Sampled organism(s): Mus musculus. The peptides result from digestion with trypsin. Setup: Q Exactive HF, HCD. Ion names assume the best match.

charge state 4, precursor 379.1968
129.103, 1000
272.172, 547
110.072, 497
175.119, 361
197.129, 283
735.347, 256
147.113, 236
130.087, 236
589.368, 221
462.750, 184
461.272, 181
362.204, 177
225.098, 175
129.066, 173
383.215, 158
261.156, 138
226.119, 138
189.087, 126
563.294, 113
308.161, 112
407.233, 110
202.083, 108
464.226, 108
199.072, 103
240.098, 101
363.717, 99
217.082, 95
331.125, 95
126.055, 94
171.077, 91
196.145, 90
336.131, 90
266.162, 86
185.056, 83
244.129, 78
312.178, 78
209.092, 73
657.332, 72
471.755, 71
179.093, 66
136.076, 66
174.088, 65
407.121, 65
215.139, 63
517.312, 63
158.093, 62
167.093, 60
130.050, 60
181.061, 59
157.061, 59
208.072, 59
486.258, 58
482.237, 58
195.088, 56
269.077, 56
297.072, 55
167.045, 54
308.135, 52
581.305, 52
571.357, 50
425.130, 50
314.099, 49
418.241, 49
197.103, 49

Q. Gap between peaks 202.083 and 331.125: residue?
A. The spacing of 129.042 matches glutamate (E), whose residue mass is 129.043.

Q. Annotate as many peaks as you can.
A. {"129.103": "y1-18", "110.072": "imm H", "197.129": "y5^3", "147.113": "y1", "130.087": "y1-17", "589.368": "y5", "462.750": "y8-18^2", "461.272": "y4", "362.204": "y3", "261.156": "y2", "407.233": "y7^2", "202.083": "b2", "363.717": "y6^2", "331.125": "b3", "185.056": "b2-17", "244.129": "y2-17", "471.755": "y8^2", "174.088": "a2", "482.237": "int(ESHK)", "571.357": "y5-18", "314.099": "b3-17"}

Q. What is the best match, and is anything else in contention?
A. NSEQIESHKVTNK
Estimated confidence: 0.99

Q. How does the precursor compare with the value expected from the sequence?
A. Compared with the calculated m/z (379.1956), the error amounts to +3.2 ppm.